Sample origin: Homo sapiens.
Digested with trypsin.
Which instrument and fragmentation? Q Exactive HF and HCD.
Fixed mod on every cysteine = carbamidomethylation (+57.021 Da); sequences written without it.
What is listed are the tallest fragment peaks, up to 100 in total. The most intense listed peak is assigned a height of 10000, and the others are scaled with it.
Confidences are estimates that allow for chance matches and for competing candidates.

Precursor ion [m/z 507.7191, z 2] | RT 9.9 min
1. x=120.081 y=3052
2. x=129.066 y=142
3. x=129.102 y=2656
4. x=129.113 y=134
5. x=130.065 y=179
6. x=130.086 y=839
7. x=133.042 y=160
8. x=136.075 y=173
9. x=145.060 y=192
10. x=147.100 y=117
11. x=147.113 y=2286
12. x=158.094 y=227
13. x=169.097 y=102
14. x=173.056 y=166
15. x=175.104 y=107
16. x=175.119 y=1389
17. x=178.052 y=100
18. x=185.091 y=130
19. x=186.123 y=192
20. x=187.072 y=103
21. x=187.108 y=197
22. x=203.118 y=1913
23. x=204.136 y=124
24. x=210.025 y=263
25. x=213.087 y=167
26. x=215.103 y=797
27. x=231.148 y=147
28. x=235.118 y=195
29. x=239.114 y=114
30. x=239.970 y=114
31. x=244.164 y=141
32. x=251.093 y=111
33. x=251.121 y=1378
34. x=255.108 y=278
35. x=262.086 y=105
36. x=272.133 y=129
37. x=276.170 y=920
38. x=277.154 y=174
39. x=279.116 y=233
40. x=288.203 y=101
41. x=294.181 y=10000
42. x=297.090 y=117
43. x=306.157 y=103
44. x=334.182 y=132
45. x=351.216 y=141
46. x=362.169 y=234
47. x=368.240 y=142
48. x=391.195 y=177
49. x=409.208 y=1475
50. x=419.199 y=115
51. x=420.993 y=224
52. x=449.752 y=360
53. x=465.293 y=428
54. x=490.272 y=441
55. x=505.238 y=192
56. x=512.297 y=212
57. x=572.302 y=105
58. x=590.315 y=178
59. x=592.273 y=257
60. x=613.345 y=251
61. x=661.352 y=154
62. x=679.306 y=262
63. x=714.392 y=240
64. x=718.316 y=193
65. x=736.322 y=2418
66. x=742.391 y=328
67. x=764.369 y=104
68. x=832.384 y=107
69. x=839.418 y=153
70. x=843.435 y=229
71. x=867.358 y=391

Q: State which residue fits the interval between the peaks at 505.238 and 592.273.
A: Delta = 87.035; match: serine (S) (residue mass 87.032).

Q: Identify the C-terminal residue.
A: Arginine [R].

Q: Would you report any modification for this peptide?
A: The answer is no.

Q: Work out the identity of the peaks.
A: 120.08 (F immonium) | 129.11 (R immonium) | 158.09 (y1-NH3+) | 175.12 (y1+) | 251.12 (a2+) | 272.13 (y2-H2O+) | 279.12 (b2+) | 505.24 (y5+) | 592.27 (y6+) | 679.31 (y7+) | 718.32 (y8-H2O+) | 736.32 (y8+) | 867.36 (y9+)

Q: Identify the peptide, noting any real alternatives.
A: FMGSSSGADR
Assignment confidence: 99%

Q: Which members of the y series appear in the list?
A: y1, y5, y6, y7, y8 and y9.

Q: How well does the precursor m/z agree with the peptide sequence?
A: The computed m/z is 507.7191; the error is therefore 0.0 ppm.

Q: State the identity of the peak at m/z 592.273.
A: At m/z 592.273 the ion is y6+, which denotes the last 6 residues (SSGADR), charge 1+.